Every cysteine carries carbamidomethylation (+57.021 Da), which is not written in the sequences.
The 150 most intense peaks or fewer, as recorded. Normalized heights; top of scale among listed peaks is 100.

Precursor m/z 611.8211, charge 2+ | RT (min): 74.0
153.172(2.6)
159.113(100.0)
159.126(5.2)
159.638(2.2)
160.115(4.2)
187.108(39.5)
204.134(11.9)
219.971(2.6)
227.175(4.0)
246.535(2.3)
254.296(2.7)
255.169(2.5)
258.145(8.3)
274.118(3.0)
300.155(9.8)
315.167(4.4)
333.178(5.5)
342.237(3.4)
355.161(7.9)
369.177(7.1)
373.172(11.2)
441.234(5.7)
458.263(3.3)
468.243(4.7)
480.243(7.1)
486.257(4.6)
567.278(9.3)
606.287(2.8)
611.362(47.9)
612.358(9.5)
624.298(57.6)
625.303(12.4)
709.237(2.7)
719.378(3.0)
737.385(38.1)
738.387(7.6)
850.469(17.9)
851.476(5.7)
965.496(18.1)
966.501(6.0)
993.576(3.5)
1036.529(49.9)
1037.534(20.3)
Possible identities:
#1 SVADLLGSFEGK (99%)
Chemical formula: C54H87N13O19 | Theoretical neutral mass: 1221.6241 Da | Share of listed intensity explained: 82% | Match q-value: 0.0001 | Stretches of unproven order: S1-V2, G11-K12
Peaks accounted for: a2 159.11, a2 isotope 160.12, b2 187.11, y2 204.13, int. LL 227.18, b3 258.15, int. ADL 300.16, y3-H2O 315.17, y3 333.18, b4-H2O 355.16, b4 373.17, a5 458.26, b5-H2O 468.24, y4 480.24, b5 486.26, y5 567.28, y6-H2O 606.29, y6 624.30, y6 isotope 625.30, y7-H2O 719.38, y7 737.39, y7 isotope 738.39, y8 850.47, y8 isotope 851.48, y9 965.50, y9 isotope 966.50, y10 1036.53, y10 isotope 1037.53

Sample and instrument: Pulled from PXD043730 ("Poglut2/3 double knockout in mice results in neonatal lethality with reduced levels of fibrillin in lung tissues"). Biological source: Mus musculus. The proteins had been digested by trypsin. MS/MS on Q Exactive, fragmentation by HCD.